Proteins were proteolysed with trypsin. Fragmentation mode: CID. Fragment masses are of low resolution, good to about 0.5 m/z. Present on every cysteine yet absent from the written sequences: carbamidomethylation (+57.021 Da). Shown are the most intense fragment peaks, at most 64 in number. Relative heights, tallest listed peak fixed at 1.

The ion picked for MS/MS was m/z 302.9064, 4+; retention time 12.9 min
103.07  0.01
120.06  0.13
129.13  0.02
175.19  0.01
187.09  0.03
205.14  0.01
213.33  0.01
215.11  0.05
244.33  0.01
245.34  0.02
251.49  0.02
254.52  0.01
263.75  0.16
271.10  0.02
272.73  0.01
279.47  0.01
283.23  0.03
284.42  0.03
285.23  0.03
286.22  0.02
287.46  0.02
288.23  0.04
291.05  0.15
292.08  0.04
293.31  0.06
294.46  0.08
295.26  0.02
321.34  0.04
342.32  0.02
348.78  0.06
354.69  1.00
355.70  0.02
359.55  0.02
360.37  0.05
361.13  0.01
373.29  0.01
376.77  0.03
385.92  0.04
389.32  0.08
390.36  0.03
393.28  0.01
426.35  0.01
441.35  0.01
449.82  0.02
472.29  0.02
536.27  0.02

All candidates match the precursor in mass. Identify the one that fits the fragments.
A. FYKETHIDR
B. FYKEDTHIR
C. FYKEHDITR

B - FYKEDTHIR. Matched b and y ions per candidate: 7 for A, 10 for B and 7 for C.

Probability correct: 0.99
Peak identities: {"288.23": "y2", "263.75": "y4++", "321.34": "y5++", "385.92": "y6++", "354.69": "y8+++", "342.32": "b5++", "283.23": "a2", "120.06": "imm. F"}